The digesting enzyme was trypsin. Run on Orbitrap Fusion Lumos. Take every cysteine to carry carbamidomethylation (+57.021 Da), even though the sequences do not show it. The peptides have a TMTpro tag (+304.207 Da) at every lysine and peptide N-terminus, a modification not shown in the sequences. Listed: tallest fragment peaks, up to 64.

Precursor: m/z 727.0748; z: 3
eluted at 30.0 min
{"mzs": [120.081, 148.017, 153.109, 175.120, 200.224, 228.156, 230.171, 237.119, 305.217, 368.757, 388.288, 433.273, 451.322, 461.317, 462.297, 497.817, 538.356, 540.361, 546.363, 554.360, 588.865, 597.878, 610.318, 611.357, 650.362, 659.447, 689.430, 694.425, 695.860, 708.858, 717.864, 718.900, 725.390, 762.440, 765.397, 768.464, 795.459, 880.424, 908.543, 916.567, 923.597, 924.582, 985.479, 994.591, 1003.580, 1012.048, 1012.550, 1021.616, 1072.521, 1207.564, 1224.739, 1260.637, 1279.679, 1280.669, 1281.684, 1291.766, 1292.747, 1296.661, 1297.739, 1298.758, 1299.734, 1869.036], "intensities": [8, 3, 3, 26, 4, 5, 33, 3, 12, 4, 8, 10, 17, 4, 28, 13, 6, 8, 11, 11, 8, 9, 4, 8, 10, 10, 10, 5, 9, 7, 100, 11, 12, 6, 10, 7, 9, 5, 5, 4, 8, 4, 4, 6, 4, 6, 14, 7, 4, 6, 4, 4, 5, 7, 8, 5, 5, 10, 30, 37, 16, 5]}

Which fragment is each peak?
462.297 b3^2; 451.322 y1; 497.817 b4^2; 305.217 intact tag; 725.390 y3; 554.360 b5^2; 718.900 b8-18^2; 597.878 b6^2; 588.865 b6-18^2; 923.597 b3; 611.357 y2; 1072.521 y6; 985.479 y5

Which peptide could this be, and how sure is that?
KADALSMENCK (confidence 99%)

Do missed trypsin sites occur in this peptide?
Cleavage did not occur after K1; the total is 1.